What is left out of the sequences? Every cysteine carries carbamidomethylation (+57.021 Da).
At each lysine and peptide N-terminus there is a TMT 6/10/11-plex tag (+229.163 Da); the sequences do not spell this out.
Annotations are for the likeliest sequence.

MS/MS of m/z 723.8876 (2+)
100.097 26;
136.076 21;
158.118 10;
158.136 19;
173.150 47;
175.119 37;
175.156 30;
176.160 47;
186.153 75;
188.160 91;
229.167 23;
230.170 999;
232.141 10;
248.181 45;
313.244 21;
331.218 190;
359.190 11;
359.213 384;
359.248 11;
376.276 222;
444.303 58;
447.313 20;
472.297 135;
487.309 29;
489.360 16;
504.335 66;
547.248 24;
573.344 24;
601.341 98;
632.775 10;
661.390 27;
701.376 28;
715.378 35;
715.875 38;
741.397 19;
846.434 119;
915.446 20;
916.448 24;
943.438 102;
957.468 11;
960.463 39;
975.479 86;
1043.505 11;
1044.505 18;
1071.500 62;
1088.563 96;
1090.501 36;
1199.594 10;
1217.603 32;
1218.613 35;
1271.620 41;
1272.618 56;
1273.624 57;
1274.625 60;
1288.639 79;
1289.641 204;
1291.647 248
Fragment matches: [(230.17, "cleaved tag"), (331.22, "a1"), (359.21, "b1"), (359.25, "y1-NH3"), (376.28, "y1"), (444.30, "a2"), (472.30, "b2"), (487.31, "y2-NH3"), (504.34, "y2"), (573.34, "a3"), (601.34, "b3"), (715.38, "precursor-NH3++"), (715.88, "precursor-NH3++ M+1"), (846.43, "y5"), (915.45, "a6"), (943.44, "b6"), (957.47, "y6-H2O"), (975.48, "y6"), (1043.51, "a7"), (1071.50, "b7"), (1088.56, "y7")]
Ranking:
1. ELED[Dehydrated]MNQK (confidence 85%)
Mods: dehydration on D4; Elemental formula: C56[13C]8H105N13[15N]2O20S; Calculated mass: 1445.7590 Da; Mass error: +1.1 ppm; Matched intensity: 64%; Bonds covered: 5 of 7; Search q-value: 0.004; Source protein: Troponin I, fast skeletal muscle (Tnni2, P13412); Taxon: Mus musculus; Observed mass: 1445.761 Da; Residues whose order the peaks leave open: D4-N6

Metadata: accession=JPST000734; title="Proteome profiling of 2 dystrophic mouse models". The specimen is from Mus musculus. Proteins were subjected to digestion with trypsin. MS/MS on Q Exactive, fragmentation by HCD.